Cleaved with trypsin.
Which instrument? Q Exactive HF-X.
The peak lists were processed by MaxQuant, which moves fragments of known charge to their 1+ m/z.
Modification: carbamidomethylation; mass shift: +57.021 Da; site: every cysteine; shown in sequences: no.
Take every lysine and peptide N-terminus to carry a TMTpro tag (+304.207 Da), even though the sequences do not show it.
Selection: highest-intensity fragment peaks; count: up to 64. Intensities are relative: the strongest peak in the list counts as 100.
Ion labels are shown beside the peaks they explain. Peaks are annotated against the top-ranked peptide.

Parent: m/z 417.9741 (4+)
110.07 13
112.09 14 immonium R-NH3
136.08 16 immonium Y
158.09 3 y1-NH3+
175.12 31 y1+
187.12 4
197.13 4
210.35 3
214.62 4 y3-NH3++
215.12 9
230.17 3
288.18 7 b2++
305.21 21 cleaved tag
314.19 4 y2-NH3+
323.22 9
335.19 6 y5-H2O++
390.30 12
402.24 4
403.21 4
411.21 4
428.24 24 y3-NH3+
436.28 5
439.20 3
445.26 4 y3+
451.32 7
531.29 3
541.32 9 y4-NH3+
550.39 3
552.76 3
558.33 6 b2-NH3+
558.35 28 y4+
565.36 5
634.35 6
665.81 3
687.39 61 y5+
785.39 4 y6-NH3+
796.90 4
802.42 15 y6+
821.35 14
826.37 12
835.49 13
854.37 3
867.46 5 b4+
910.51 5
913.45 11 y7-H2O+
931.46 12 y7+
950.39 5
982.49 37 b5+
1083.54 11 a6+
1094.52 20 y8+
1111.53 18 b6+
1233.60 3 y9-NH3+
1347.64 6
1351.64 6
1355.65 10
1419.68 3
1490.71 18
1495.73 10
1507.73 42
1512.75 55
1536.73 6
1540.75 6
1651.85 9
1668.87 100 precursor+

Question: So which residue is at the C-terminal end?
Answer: The residue is arginine (R).

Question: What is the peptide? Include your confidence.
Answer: NRYEDEINRR (prob. 0.99)

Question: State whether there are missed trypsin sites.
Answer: missed=2; after R2 and R9.

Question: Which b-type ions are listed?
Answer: b2, b4, b5 and b6.

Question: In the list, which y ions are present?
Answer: y1, y3, y4, y5, y6, y7 and y8.

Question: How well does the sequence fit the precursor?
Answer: The calculated m/z comes out at 417.9739, for an error of +0.5 ppm.